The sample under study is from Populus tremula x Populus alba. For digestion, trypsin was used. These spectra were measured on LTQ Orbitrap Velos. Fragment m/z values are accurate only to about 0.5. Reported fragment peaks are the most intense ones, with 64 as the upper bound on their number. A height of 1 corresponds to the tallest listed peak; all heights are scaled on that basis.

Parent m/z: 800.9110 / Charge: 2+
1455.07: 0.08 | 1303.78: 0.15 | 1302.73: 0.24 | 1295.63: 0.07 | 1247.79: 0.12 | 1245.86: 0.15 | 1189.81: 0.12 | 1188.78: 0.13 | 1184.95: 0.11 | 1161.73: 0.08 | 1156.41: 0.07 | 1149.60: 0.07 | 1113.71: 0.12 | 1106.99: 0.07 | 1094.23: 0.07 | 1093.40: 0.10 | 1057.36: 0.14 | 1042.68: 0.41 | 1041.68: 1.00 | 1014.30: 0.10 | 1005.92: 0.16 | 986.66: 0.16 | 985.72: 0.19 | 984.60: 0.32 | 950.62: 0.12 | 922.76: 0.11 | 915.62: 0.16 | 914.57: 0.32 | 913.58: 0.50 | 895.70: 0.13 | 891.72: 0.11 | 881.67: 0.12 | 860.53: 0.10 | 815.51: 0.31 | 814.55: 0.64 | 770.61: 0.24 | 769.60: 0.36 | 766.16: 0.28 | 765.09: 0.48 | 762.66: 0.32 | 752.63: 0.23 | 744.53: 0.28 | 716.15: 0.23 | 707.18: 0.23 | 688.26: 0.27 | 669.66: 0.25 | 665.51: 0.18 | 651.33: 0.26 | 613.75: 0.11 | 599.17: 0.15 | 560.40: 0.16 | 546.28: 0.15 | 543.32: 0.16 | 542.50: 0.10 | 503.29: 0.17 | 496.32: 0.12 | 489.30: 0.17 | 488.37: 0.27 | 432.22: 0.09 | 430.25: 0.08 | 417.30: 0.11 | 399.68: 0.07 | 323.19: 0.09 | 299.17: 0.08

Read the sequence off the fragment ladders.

The precursor's neutral mass is 1599.807 Da, given m/z 800.9110 and charge 2+.

From the C-terminus, the y series, with water plus one proton (19.018) as its origin:
y ion 417.30: +398.28 = an unassigned stretch
y ion 488.37: +71.07 = A
y ion 651.33: +162.96 = Y
y ion 814.55: +163.22 = Y
y ion 913.58: +99.03 = V
y ion 984.60: +71.02 = A
y ion 1041.68: +57.08 = G
y ion 1188.78: +147.10 = F
y ion 1302.73: +113.95 = a mass that would fit N, or G + G
Intact peptide (MH+) less the final y ion: 298.08 = an unassigned stretch

Starting from a proton (1.007), the b series reads from the N-terminus:
b ion 299.17: +298.16 = an unassigned stretch
b ion 560.40: +261.23 = possibly C(+57.02) + T, or F + N, or M(+15.99) + N
b ion 950.62: +390.22 = an unassigned stretch
b ion 1113.71: +163.09 = Y

Sequence with mass gaps: {298.16}{113.95}FGAVYYA{398.28}.

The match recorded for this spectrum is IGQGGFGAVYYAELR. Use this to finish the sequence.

298.16 Da is IGQ, whose residues add up to 298.164.
113.95 Da is GG, whose residues add up to 114.043.
398.28 Da is ELR, whose residues add up to 398.228.
Whole peptide: calculated 1599.805 Da, measured 1599.807.

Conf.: 0.99
Assigned peaks:
ion	m/z
y3 +ELR	417.30
y4 +A	488.37
y5 +Y	651.33
y6 +Y	814.55
y7 +V	913.58
y8 +A	984.60
y9 +G	1041.68
y10 +F	1188.78
y12 +GG	1302.73
y13++ +Q	716.15
y14++ +G	744.53
b3 +IGQ	299.17
b6 +GGF	560.40
b10	950.62
b11 +Y	1113.71
b6-NH3	543.32
b13-H2O	1295.63
y6 13C	815.51
y7 13C	914.57
y8 13C	985.72
y9 13C	1042.68
y12 13C	1303.78